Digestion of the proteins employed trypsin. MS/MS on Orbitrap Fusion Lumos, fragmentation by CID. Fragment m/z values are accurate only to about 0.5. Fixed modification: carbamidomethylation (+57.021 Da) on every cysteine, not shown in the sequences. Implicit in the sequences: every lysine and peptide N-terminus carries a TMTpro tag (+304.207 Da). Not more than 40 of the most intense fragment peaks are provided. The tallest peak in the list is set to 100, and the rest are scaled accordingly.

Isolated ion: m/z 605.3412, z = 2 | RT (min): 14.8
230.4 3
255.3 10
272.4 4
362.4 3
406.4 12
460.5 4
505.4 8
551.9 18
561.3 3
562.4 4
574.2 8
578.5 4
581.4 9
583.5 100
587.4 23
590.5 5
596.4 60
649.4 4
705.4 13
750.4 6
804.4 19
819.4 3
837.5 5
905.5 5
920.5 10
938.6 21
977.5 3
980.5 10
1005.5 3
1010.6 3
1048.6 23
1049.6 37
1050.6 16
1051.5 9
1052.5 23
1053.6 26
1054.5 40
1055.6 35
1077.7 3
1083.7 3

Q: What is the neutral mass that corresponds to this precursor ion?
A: Computed: 1208.668 Da. Method: (m/z − 1.00728) × 2.

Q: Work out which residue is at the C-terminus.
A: Arginine, i.e. R.

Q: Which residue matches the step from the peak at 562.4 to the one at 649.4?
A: A difference of 87.0 is observed; it matches serine (S), residue mass 87.0.

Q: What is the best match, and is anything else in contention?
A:
  TVGSTSTPR (confidence 99%)

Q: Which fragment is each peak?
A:
- b1, 406.4
- b2, 505.4
- y5, 561.3
- b3, 562.4
- prec-H2O^2, 596.4
- b4, 649.4
- y7, 705.4
- b5, 750.4
- y8, 804.4
- b6-H2O, 819.4
- b6, 837.5
- b7-H2O, 920.5
- b7, 938.6

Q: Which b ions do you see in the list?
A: b1, b2, b3, b4, b5, b6 and b7.

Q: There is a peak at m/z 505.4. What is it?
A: The m/z 505.4 peak is b2, meaning the first 2 residues (TV), charge 1+.

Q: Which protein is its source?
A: Membrane-associated tyrosine- and threonine-specific cdc2-inhibitory kinase (PKMYT1, Q99640), residues 449 to 457.